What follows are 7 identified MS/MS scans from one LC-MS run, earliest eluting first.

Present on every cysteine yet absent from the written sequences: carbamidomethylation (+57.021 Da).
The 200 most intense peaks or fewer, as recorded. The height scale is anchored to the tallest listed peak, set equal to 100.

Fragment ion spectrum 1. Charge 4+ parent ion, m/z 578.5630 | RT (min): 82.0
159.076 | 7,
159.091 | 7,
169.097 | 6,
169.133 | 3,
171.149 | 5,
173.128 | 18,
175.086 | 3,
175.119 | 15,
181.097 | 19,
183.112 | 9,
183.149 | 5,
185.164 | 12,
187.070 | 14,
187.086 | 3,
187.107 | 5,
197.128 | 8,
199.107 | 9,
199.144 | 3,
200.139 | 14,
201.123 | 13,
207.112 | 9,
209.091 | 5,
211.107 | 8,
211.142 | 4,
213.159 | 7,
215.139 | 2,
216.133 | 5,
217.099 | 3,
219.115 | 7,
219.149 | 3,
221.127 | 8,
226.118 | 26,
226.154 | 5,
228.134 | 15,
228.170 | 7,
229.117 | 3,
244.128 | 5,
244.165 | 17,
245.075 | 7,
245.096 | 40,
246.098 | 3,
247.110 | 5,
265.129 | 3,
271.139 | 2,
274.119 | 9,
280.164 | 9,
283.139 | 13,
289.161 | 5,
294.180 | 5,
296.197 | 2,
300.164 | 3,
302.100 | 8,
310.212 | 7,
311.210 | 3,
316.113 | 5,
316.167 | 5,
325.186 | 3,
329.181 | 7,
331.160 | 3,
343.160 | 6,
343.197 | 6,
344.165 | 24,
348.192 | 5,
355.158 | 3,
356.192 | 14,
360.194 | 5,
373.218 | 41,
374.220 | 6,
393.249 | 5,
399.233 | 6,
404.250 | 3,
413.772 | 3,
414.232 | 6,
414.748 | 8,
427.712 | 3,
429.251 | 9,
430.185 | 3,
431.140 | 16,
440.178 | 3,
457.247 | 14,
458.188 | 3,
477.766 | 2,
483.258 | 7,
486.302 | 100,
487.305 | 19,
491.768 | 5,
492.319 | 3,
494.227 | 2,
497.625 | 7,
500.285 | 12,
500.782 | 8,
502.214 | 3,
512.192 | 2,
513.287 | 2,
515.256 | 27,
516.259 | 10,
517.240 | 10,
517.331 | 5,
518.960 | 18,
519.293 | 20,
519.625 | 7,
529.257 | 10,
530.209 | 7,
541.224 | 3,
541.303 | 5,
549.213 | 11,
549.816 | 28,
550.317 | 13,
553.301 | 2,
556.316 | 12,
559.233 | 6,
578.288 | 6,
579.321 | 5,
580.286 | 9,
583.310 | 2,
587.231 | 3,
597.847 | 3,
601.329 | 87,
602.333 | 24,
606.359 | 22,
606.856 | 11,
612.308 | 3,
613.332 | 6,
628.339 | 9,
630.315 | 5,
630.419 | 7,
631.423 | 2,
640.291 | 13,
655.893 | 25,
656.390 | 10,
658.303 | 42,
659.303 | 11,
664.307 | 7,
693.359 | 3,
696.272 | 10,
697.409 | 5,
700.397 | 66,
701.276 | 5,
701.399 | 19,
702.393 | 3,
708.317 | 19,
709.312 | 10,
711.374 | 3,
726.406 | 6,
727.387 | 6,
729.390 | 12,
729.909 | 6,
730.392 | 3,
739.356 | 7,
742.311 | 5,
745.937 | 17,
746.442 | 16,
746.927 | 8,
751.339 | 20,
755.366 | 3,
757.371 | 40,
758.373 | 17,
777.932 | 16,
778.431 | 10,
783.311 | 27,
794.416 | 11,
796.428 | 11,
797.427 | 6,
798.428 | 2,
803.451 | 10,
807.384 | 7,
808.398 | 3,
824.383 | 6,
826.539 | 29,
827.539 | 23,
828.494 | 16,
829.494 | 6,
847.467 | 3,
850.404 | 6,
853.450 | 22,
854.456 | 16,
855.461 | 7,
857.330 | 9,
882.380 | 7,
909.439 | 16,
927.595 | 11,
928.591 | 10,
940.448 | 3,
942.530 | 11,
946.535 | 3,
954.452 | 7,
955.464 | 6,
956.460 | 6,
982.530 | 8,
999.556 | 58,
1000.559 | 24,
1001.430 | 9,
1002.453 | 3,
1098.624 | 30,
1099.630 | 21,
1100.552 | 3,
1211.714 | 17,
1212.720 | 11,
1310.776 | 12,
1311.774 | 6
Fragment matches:
175.119: y1 +R
373.218: y3 +PT
486.302: y4 +L
601.329: y5 +D
700.397: y6 +V
828.494: y7 +K
414.748: y7^2
942.530: y8 +N
999.556: y9 +G
500.285: y9^2
1098.624: y10 +V
549.816: y10^2
1211.714: y11 +L
606.359: y11^2
1310.776: y12 +V
655.893: y12^2
777.932: y14^2 +PM[+15.9949]
518.960: y14^3
228.170: b2 +VK
343.197: b3 +D
414.232: b4 +A
529.257: b5 +D
658.303: b6 +E
757.371: b7 +V
427.712: b8^2 +P
356.192: y3-NH3
982.530: y9-NH3
491.768: y9-NH3^2
541.303: y10-NH3^2
597.847: y11-NH3^2
745.937: y14-CH4SO^2
211.142: b2-NH3
325.186: b3-H2O
199.107: b4-NH3^2
640.291: b6-H2O
739.356: b7-H2O
159.076: int(DA-CO)
169.133: int(VP-CO)
185.164: int(VL-CO)
187.070: int(DA)
197.128: int(VP)
201.123: int(EV-CO)
211.107: int(EV-H2O)
213.159: int(VL)
216.133: int(KD-CO)
217.099: int(PM[+15.9949]-CO)
219.115: int(M[+15.9949]V-CO)
229.117: int(EV)
244.128: int(KD)
245.075: int(DE)
245.096: int(PM[+15.9949])
247.110: int(M[+15.9949]V)
271.139: int(VGN)
300.164: int(GNK)
302.100: int(DAD)
316.113: int(ADE)
344.165: int(VPM[+15.9949])
360.194: int(M[+15.9949]VL)
399.233: int(VGNK)
431.140: int(DADE)
457.247: int(PM[+15.9949]VL)
556.316: int(PM[+15.9949]VLV)
613.332: int(PM[+15.9949]VLVG)
246.098: int(PM[+15.9949]) isotope
374.220: y3 isotope
487.305: y4 isotope
500.782: y9^2 isotope
519.293: y14^3 isotope
519.625: y14^3 2nd isotope
550.317: y10^2 isotope
602.333: y5 isotope
606.856: y11^2 isotope
656.390: y12^2 isotope
659.303: b6 isotope
701.399: y6 isotope
746.442: y14-CH4SO^2 isotope
758.373: b7 isotope
778.431: y14^2 isotope
829.494: y7 isotope
1000.559: y9 isotope
1099.630: y10 isotope
1212.720: y11 isotope
1311.774: y12 isotope
First choice: VKDADEVPM[+15.9949]VLVGNKVDLPTR (0.99)
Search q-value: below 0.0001
Precursor neutral mass: 2310.223 Da

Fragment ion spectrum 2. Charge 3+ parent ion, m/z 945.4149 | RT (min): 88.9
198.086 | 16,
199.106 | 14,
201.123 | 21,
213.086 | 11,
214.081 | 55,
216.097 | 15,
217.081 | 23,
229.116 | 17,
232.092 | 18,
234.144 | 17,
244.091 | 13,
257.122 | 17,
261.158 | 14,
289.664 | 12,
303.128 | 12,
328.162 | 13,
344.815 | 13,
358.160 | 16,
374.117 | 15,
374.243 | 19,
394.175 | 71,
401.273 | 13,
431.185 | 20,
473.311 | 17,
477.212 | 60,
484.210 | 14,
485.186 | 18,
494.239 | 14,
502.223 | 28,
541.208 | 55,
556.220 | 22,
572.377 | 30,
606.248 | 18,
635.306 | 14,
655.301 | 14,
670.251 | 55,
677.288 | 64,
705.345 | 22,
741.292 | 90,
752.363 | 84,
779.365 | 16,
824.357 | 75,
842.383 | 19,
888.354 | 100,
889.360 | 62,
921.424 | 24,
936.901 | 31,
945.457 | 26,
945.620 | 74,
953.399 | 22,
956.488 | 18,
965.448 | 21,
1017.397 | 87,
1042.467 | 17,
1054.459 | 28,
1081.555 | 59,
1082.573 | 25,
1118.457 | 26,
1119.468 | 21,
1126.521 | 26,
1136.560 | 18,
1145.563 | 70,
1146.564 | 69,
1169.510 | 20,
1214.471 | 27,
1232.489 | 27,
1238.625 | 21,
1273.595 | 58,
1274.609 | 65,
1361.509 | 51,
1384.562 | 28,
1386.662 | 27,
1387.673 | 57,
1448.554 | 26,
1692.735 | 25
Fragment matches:
234.144: y2 +SK
394.175: y3 +C
541.208: y4 +M[+15.9949]
670.251: y5 +E
741.292: y6 +A
888.354: y7 +F
1017.397: y8 +E
1118.457: y9 +T
1232.489: y10 +N
1448.554: y12 +SE
232.092: b3 +SSG
303.128: b4 +A
431.185: b5 +Q
502.223: b6 +A
752.363: b8 +IH
1126.521: b12
1273.595: b13 +F
1386.662: b14 +L
477.212: y4-CH4SO
677.288: y6-CH4SO
824.357: y7-CH4SO
953.399: y8-CH4SO
1214.471: y10-H2O
1384.562: y12-CH4SO
214.081: b3-H2O
484.210: b6-H2O
198.086: int(NT-H2O)
201.123: int(LS)
216.097: int(NT)
217.081: int(SE)
244.091: int(EN)
257.122: int(GAQ)
261.158: int(FL)
328.162: int(GAQA)
889.360: y7 isotope
1119.468: y9 isotope
1274.609: b13 isotope
First choice: SSGAQAIHPGYGFLSENTEFAEM[+15.9949]CSK (0.99)
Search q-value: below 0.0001
Precursor neutral mass: 2833.223 Da

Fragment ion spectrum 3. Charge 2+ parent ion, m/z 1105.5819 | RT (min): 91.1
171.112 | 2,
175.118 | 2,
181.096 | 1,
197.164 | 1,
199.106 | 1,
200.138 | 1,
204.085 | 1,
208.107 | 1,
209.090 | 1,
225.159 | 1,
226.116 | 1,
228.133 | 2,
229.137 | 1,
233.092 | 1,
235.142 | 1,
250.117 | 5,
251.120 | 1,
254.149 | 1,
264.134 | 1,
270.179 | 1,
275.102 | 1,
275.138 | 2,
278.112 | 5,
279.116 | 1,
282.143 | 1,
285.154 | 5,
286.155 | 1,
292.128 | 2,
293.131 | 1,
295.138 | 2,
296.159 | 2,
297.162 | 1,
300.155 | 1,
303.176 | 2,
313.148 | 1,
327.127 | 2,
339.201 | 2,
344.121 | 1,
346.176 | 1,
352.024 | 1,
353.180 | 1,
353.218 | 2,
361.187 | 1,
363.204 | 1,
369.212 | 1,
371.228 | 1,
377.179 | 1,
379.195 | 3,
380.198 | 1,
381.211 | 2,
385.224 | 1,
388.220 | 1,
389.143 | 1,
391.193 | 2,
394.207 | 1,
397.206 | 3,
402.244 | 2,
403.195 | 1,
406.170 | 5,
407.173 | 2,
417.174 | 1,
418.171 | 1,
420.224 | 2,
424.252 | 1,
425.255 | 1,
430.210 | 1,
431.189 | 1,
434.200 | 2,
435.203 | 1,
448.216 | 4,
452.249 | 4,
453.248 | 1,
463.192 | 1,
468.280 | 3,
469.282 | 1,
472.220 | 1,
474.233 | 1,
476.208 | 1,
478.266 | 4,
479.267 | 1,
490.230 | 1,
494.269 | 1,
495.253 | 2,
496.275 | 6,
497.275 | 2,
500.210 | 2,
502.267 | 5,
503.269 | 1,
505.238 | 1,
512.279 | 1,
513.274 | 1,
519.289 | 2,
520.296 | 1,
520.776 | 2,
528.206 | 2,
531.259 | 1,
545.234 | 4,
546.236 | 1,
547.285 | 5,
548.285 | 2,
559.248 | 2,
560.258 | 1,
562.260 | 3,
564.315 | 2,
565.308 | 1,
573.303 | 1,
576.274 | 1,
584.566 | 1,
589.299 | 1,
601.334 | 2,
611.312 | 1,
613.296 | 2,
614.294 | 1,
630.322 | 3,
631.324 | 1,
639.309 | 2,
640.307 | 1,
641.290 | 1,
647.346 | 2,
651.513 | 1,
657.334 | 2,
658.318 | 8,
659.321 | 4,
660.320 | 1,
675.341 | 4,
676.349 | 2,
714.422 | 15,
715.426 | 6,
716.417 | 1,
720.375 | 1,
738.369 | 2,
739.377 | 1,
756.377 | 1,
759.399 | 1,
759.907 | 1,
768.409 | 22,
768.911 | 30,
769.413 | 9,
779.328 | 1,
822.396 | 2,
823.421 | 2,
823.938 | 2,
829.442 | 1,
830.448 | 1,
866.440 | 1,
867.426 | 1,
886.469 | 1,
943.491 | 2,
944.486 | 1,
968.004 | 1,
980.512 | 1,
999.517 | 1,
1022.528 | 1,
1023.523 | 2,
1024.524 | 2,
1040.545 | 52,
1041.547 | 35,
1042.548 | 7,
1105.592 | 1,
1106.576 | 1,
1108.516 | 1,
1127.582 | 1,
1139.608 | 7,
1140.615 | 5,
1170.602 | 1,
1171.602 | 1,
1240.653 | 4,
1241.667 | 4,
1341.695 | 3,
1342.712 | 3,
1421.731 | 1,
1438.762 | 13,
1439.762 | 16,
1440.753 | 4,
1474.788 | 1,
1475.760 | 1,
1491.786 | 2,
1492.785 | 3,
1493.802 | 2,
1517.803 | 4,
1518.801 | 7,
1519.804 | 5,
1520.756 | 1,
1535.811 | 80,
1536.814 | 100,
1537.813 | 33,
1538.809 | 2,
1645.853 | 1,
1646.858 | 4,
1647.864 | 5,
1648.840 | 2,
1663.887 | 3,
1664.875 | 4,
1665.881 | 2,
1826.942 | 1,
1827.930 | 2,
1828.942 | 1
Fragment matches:
175.118: y1 +R
303.176: y2 +Q
402.244: y3 +V
601.334: y5 +AQ
714.422: y6 +L
829.442: y7 +D
886.469: y8 +G
943.491: y9 +G
1040.545: y10 +P
520.776: y10^2
1139.608: y11 +V
1240.653: y12 +T
1341.695: y13 +T
1438.762: y14 +P
1535.811: y15 +P
768.409: y15^2
1826.942: y17 +YQ
270.179: b3 +VGI
547.285: b5 +NY
675.341: b6 +Q
1170.602: b11
513.274: y4-NH3
1022.528: y10-H2O
1023.523: y10-NH3
1421.731: y14-NH3
1517.803: y15-H2O
759.399: y15-H2O^2
1645.853: y16-H2O
1646.858: y16-NH3
657.334: b6-H2O
658.318: b6-NH3
519.289: a5
647.346: a6
171.112: int(GI)
181.096: int(PT-H2O)
199.106: int(PT)
200.138: int(IN-CO)
226.116: int(QP)
228.133: int(IN)
250.117: int(NY-CO)
254.149: int(VPG)
264.134: int(YQ-CO)
278.112: int(NY)
282.143: int(PTT-H2O)
285.154: int(GIN)
292.128: int(YQ)
296.159: int(PPT)
300.155: int(PTT)
327.127: int(PGGD)
391.193: int(INY)
397.206: int(PPTT)
406.170: int(NYQ)
448.216: int(GINY)
496.275: int(PPTTV)
229.137: int(IN) isotope
251.120: int(NY-CO) isotope
279.116: int(NY) isotope
286.155: int(GIN) isotope
293.131: int(YQ) isotope
297.162: int(PPT) isotope
407.173: int(NYQ) isotope
497.275: int(PPTTV) isotope
520.296: a5 isotope
548.285: b5 isotope
659.321: b6-NH3 isotope
660.320: b6-NH3 2nd isotope
676.349: b6 isotope
715.426: y6 isotope
759.907: y15-H2O^2 isotope
768.911: y15^2 isotope
769.413: y15^2 2nd isotope
830.448: y7 isotope
1024.524: y10-NH3 isotope
1041.547: y10 isotope
1042.548: y10 2nd isotope
1140.615: y11 isotope
1171.602: b11 isotope
1439.762: y14 isotope
1440.753: y14 2nd isotope
1518.801: y15-H2O isotope
1519.804: y15-H2O 2nd isotope
1536.814: y15 isotope
1537.813: y15 2nd isotope
1538.809: y15 3rd isotope
1647.864: y16-NH3 isotope
First choice: VGINYQPPTTVPGGDLAQVQR (0.99)
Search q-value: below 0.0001
Protein match: TUBA (MEDL_33613, A0A8S3SH29)
Precursor neutral mass: 2209.149 Da

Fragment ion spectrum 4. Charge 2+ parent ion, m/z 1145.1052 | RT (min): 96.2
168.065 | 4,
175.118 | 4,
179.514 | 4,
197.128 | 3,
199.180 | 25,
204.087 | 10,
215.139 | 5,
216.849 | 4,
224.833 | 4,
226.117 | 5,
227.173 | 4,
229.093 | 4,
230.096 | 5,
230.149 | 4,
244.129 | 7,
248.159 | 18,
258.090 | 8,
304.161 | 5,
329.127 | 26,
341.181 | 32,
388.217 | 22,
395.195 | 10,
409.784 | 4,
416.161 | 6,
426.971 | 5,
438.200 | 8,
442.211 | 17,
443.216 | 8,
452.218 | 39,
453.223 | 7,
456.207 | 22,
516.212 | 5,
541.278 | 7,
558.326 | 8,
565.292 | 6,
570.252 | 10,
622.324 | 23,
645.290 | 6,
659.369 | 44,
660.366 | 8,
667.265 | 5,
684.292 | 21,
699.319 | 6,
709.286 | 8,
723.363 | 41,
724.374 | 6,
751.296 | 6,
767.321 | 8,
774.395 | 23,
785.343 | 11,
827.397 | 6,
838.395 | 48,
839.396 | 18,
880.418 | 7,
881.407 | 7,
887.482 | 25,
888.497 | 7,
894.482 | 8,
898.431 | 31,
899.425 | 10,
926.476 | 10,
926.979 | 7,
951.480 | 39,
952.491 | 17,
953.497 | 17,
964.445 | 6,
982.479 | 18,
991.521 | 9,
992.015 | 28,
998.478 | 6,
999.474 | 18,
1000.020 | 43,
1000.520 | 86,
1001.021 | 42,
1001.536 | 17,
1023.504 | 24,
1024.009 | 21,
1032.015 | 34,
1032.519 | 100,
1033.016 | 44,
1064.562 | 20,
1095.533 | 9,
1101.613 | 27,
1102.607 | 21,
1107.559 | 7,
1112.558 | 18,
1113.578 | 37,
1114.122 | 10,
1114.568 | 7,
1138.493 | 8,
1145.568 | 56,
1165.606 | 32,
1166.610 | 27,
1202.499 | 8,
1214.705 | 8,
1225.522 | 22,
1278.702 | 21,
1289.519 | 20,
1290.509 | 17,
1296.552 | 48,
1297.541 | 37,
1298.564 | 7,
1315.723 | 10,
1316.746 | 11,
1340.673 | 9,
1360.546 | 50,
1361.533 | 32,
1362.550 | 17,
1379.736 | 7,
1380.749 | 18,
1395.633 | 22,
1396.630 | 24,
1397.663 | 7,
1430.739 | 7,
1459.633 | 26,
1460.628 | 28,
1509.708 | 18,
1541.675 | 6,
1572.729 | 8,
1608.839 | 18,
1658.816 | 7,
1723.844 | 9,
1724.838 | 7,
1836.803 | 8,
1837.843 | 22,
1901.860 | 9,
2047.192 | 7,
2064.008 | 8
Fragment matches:
248.159: y2 +TK
395.195: y3 +M[+15.9949]
452.218: y4 +G
565.292: y5 +I
622.324: y6 +G
723.363: y7 +T
838.395: y8 +D
951.480: y9 +I
1064.562: y10 +I
1165.606: y11 +T
1278.702: y12 +L
1379.736: y13 +T
1032.015: y19^2
227.173: b2 +II
230.149: y2-H2O
388.217: y4-CH4SO
558.326: y6-CH4SO
659.369: y7-CH4SO
774.395: y8-CH4SO
887.482: y9-CH4SO
1101.613: y11-CH4SO
1000.020: y19-CH4SO^2
1023.504: y19-NH3^2
1107.559: b10-NH3
199.180: a2
341.181: int(PDK)
456.207: int(PDKD)
570.252: int(PDKDN)
684.292: int(PDKDNN)
453.223: y4 isotope
839.396: y8 isotope
952.491: y9 isotope
953.497: y9 2nd isotope
1000.520: y19-CH4SO^2 isotope
1001.021: y19-CH4SO^2 2nd isotope
1024.009: y19-NH3^2 isotope
1102.607: y11-CH4SO isotope
1166.610: y11 isotope
First choice: IIPDKDNNTLTIIDTGIGM[+15.9949]TK (0.99)
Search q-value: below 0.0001
Protein match: HSP90A (MEDL_57432, A0A8S3UNI6)
Precursor neutral mass: 2288.196 Da

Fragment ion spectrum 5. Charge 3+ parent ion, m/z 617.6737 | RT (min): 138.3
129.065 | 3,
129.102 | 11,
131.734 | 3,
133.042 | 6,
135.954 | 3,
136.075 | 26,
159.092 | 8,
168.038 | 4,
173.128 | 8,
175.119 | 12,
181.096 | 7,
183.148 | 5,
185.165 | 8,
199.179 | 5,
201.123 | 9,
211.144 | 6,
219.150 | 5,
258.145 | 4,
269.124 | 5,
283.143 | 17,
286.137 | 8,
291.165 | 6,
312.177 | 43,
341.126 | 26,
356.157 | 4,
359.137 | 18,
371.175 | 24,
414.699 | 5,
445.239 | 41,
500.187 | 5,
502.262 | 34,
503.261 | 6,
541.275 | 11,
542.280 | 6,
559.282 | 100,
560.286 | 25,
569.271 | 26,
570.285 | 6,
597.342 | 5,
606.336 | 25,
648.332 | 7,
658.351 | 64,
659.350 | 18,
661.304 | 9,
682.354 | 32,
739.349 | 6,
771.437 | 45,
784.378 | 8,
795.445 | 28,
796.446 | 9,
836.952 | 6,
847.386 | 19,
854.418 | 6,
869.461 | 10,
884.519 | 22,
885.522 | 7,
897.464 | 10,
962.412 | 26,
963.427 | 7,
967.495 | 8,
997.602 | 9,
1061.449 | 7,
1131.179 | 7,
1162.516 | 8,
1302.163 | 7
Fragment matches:
291.165: y3 +SGK
445.239: y5 +PG
502.262: y6 +G
559.282: y7 +G
658.351: y8 +V
771.437: y9 +I
884.519: y10 +L
997.602: y11 +I
286.137: b3 +DGL
854.418: b8
967.495: b9 +I
129.102: y1-H2O
541.275: y7-H2O
258.145: a3
183.148: int(LP-CO)
211.144: int(LP)
269.124: int(GGPG)
341.126: int(PTC-H2O)
359.137: int(PTC)
371.175: int(CPI)
569.271: int(PTCPI)
682.354: int(PTCPII)
133.042: immonium C(cam)
503.261: y6 isotope
542.280: y7-H2O isotope
560.286: y7 isotope
659.350: y8 isotope
885.522: y10 isotope
First choice: DGLPTCPIILIVGGPGSGK (0.99)
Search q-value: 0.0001
Protein match: Adk (MEDL_29459, A0A8S3S612)
Precursor neutral mass: 1849.999 Da

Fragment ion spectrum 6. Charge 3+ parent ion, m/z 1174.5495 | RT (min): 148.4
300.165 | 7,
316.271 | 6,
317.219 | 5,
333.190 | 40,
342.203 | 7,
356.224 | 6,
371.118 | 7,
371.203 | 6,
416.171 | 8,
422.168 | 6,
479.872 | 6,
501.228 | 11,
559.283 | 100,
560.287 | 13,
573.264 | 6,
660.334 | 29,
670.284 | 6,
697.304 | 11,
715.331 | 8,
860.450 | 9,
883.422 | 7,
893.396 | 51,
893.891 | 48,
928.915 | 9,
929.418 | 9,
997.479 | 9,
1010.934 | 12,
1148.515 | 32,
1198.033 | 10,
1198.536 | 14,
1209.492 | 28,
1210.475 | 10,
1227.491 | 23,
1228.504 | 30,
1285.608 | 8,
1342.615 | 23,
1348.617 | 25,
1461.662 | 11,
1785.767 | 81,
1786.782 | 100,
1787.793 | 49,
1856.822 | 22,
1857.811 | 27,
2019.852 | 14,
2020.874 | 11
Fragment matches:
333.190: y2 +WK
559.283: y4 +PE
660.334: y5 +T
860.450: y7 +SL
1285.608: y10 +HCQ
1342.615: y11 +G
1785.767: y14 +PWC
893.396: y14^2
1856.822: y15 +A
928.915: y15^2
2019.852: y16 +Y
1148.515: y18^2 +EF
1198.033: y19^2 +V
715.331: b7
697.304: b7-H2O
997.479: b9-NH3
342.203: int(IVE)
560.287: y4 isotope
893.891: y14^2 isotope
929.418: y15^2 isotope
1198.536: y19^2 isotope
1786.782: y14 isotope
1787.793: y14 2nd isotope
1857.811: y15 isotope
First choice: EVVNSDALWIVEFYAPWCGHCQSLTPEWK (0.90)
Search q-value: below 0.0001
Protein match: PDIA6 (MEDL_3784, A0A8S3Q0E7)
Precursor neutral mass: 3520.627 Da

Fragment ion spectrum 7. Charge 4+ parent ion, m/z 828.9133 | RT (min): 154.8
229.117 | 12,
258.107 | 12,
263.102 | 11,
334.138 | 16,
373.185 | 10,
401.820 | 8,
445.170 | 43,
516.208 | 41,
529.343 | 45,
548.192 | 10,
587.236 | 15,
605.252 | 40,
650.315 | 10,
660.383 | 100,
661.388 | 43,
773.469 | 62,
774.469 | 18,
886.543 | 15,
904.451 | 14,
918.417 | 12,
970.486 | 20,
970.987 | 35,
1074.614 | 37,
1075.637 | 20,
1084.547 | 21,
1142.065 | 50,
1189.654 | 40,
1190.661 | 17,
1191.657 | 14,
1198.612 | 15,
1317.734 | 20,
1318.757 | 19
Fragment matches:
529.343: y4
660.383: y5 +M
773.469: y6 +I
886.543: y7 +L
1074.614: y9 +ST
1189.654: y10 +D
1317.734: y11 +K
970.486: y16^2
605.252: b6
918.417: b9 +IAE
904.451: y15-NH3^2
445.170: b4-H2O
516.208: b5-H2O
587.236: b6-H2O
229.117: int(LD)
258.107: int(QE)
263.102: int(FD)
334.138: int(AFD)
661.388: y5 isotope
774.469: y6 isotope
970.987: y16^2 isotope
1190.661: y10 isotope
1191.657: y10 2nd isotope
First choice: EAFDAAIAELDNLDQESYKDSTLIMQLLR (0.90)
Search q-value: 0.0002
Protein match: YWHAB_Q_Z (MEDL_42393, A0A8S3TGS3)
Precursor neutral mass: 3311.624 Da

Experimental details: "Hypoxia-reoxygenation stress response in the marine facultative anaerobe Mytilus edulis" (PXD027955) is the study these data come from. Organism(s): Mytilus edulis. Recorded for this sample: material: digestive gland mitochondria; extract: phosphoprotein enrichment; treatment: normoxic control. Proteolysis: trypsin. Instrument = Q Exactive.